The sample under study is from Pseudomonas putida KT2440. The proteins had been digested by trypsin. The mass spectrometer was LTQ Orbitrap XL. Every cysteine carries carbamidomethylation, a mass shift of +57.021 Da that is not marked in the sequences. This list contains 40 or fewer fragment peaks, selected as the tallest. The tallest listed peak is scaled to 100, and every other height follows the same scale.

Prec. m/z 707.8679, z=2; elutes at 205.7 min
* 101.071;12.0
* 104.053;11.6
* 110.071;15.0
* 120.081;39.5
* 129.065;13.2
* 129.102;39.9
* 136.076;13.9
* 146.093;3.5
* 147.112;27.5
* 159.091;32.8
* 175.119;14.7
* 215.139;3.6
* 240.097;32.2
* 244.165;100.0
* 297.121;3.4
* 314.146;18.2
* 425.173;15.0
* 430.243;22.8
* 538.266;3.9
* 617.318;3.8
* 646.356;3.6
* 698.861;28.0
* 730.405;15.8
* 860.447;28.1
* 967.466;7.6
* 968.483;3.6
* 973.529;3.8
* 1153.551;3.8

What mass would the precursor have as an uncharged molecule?
Multiplying (m/z − 1.00728) by 2 gives a neutral mass of 1413.721 Da.

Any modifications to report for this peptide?
No.

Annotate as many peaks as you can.
y1+ 147.112
y2+ 244.165
y3+ 430.243
y6+ 860.447
y7+ 973.529
b3+ 314.146
y1-H2O+ 129.102
b2-NH3+ 240.097
b3-NH3+ 297.121
b4-NH3+ 425.173
b5-NH3+ 538.266
b9-H2O+ 1153.551
a1+ 101.071
prec-H2O++ 698.861
Imm-M 104.053
Imm-W 159.091

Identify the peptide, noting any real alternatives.
QQGQIWMLWPK
Probability: 99%
Other contenders: none close